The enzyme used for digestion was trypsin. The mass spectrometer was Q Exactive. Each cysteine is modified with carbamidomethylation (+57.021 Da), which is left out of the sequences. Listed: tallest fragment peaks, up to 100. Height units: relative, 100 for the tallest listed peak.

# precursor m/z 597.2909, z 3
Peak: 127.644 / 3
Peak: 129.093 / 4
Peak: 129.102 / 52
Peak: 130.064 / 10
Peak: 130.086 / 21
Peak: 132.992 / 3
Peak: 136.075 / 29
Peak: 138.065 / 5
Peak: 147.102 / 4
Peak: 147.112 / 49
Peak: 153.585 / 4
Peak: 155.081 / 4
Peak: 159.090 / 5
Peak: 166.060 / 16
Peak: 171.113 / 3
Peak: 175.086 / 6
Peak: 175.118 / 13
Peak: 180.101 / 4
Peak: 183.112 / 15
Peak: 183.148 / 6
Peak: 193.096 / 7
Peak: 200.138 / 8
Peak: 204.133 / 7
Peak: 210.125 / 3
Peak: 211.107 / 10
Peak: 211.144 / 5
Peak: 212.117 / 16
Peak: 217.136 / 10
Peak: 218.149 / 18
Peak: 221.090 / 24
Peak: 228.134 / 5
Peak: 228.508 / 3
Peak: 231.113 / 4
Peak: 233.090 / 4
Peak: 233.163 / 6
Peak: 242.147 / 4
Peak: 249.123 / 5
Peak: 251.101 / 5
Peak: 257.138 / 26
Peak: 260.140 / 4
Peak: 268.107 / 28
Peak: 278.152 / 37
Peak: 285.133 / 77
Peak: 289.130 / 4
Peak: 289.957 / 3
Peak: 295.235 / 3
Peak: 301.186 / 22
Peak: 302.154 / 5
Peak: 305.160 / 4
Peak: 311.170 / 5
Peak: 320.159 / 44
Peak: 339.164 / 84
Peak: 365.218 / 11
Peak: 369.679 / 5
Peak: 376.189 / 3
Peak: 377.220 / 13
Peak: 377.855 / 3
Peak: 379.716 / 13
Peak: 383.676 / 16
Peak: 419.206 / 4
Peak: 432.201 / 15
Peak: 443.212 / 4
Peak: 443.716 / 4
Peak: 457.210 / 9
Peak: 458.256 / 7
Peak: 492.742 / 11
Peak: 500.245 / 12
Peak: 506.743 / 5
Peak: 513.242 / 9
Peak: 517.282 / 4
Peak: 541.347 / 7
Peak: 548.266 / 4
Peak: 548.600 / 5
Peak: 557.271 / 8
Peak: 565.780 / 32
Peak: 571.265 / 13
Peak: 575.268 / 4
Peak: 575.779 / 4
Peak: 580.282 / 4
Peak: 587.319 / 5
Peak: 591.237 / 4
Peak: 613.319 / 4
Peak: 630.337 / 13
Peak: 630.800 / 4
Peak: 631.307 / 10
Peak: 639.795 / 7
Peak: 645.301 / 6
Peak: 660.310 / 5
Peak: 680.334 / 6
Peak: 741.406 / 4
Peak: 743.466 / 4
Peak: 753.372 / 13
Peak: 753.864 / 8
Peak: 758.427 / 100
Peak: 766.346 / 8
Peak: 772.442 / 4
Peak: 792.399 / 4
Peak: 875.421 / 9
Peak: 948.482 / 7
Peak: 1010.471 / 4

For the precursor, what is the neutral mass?
1788.851 Da, from (m/z − 1.00728) × 3.

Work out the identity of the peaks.
129.102 is y1-H2O+ | 130.086 is y1-NH3+ | 147.112 is y1+ | 183.112 is y3++ | 200.138 is y2-H2O+ | 218.149 is y2+ | 257.138 is a2+ | 285.133 is b2+ | 365.218 is y3+ | 432.201 is b3+ | 500.245 is int DVRE | 513.242 is int HFLD | 548.266 is y13+++ | 548.600 is y13+++ isotope | 557.271 is y9-NH3++ | 565.780 is y9++ | 580.282 is b9++ | 660.310 is b5+ | 753.372 is y12++

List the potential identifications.
FHFLDVREDHEFAK
Probability: 99%